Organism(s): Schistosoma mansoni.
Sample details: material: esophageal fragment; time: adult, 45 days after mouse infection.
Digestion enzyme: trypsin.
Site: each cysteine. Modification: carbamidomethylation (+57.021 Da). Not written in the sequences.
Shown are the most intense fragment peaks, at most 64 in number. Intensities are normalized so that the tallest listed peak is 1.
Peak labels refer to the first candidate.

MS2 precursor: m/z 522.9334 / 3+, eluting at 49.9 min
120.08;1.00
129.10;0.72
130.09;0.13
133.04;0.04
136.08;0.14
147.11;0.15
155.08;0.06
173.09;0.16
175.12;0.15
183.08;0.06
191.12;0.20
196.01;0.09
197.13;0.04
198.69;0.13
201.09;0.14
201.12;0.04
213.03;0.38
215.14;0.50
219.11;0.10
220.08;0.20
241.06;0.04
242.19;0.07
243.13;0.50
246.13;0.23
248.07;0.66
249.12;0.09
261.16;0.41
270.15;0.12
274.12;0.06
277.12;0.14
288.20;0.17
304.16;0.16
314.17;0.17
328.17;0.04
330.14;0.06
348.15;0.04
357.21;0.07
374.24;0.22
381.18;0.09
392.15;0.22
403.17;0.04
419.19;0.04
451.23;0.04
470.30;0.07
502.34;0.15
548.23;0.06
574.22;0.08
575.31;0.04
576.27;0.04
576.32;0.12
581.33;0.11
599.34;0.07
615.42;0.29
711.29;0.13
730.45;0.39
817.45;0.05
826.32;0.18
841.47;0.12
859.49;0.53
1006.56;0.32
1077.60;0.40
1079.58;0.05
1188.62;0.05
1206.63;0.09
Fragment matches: 147.11 is y1, 261.16 is y2, 374.24 is y3, 502.34 is y4, 615.42 is y5, 730.45 is y6, 859.49 is y7, 1006.56 is y8, 1077.60 is y9, 1206.63 is y10, 248.07 is b2, 129.10 is y1-H2O, 130.09 is y1-NH3, 357.21 is y3-NH3, 841.47 is y7-H2O, 1188.62 is y10-H2O, 220.08 is a2, 173.09 is internal EA-CO, 183.08 is internal EA-H2O, 191.12 is internal AF-CO, 201.09 is internal EA, 215.14 is internal IE-CO, 219.11 is internal AF, 242.19 is internal LK, 243.13 is internal IE, 246.13 is internal CI-CO, 249.12 is internal FE-CO, 274.12 is internal CI, 277.12 is internal FE, 314.17 is internal IEA, 330.14 is internal EAF-H2O, 348.15 is internal EAF, 392.15 is internal FED, 403.17 is internal CIE, 470.30 is internal DLKL, 120.08 is Imm-F, 133.04 is Imm-C(cam)
Sequences that fit:
  SCIEAFEDLKLNK, probability 99%
Mods: only the fixed ones
Calculated monoisotopic mass: 1565.7759 Da
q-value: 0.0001
From protein: Cofilin, actophorin, putative (G4LX89)
Location: 10-22
Order not fixed by the main ion series: S1-C2
Likely also present: MTLVAAGVDYEDER (3+), giving 175.12 is y1, 304.16 is y2, 419.19 is y3, 548.23 is y4, 711.29 is y5, 826.32 is y6